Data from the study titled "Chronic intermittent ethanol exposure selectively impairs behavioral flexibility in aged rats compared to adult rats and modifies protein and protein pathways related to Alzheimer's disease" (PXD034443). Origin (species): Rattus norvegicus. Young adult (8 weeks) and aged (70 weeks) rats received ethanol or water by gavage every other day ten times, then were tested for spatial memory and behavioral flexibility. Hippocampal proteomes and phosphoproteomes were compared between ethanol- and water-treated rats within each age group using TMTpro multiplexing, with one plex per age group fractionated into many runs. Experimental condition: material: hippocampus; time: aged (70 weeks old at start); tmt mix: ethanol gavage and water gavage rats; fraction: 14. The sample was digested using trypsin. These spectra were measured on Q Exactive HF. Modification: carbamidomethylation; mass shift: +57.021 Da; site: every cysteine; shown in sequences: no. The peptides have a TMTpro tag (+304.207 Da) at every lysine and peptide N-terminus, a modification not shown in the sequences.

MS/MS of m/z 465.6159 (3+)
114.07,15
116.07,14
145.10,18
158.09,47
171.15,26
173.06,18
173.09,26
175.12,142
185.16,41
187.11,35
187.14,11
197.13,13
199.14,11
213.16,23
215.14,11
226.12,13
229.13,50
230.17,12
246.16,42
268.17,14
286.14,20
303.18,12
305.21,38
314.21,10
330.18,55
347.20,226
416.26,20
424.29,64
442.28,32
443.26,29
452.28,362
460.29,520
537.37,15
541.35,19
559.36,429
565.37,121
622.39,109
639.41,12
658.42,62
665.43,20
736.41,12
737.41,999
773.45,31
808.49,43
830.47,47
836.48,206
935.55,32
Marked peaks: 175.12 = y1 +R; 246.16 = y2 +A; 347.20 = y3 +T; 460.29 = y4 +L; 559.36 = y5 +V; 658.42 = y6 +V; 773.45 = y7 +D; 830.47 = y8 +G; 452.28 = b1 +F; 565.37 = b2 +L; 622.39 = b3 +G; 737.41 = b4 +D; 836.48 = b5 +V; 935.55 = b6 +V; 158.09 = y1-NH3; 229.13 = y2-NH3; 330.18 = y3-NH3; 442.28 = y4-H2O; 443.26 = y4-NH3; 541.35 = y5-H2O; 424.29 = a1; 537.37 = a2; 808.49 = a5; 145.10 = int(TA-CO); 171.15 = int(VV-CO); 173.06 = int(GD); 173.09 = int(TA); 185.16 = int(VL-CO); 187.14 = int(LT-CO); 197.13 = int(LT-H2O); 199.14 = int(VV); 213.16 = int(VL); 215.14 = int(LT); 286.14 = int(LGD); 314.21 = int(VLT); 305.21 = whole tag
Putative peptide: FLGDVVLTAR
How sure: 99%
Alternatives: none found
Modifications: only the fixed ones
Chemical formula: C58[13C]7H108N14[15N]2O17
Bonds covered: 9 of 9
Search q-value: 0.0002
Neutral mass: 1393.826 Da